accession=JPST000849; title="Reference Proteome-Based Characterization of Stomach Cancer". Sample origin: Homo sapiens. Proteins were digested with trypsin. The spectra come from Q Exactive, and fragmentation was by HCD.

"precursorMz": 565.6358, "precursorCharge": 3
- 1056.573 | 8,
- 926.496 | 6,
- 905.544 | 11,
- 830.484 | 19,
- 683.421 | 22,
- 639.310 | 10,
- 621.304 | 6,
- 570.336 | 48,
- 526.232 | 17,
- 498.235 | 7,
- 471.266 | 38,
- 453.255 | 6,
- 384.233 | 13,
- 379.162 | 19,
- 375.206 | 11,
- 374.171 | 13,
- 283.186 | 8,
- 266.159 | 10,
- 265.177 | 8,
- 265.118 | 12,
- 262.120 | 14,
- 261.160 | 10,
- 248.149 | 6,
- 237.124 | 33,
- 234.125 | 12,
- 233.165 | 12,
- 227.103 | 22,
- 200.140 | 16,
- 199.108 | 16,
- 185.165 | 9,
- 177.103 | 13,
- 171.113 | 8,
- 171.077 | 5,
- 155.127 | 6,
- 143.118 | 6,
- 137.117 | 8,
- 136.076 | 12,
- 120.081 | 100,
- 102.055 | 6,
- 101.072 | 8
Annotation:
  101.072 Imm-Q
  102.055 Imm-E
  120.081 Imm-F
  136.076 Imm-Y
  137.117 y1-18
  155.127 y1
  199.108 internal PE-28
  227.103 internal PE
  233.165 internal FL-28
  234.125 internal NF-28
  237.124 a2
  261.160 internal FL
  262.120 internal NF
  265.118 b2
  265.177 y2-18
  266.159 y2-17
  283.186 y2
  374.171 internal PEF
  375.206 internal NFL
  379.162 b3
  384.233 y3
  453.255 y4-18
  471.266 y4
  498.235 a4
  526.232 b4
  570.336 y5
  621.304 b5-18
  639.310 b5
  683.421 y6
  830.484 y7
  1056.573 y9
Suggested sequence: TYNFLPEFLVSTQK(+8)
ID confidence: 99%
PTMs: a heavy SILAC label on K14; Chemical formula: C74[13C]6H119N15[15N]2O23; Theoretical neutral mass: 1693.8807 Da; Error: +2.9 ppm; Bond coverage: 11 of 13; From protein: Leukocyte elastase inhibitor (SERPINB1, P30740); Organism: Homo sapiens; Precursor neutral mass: 1693.886 Da; Order not fixed by the main ion series: T1-Y2, P6-E7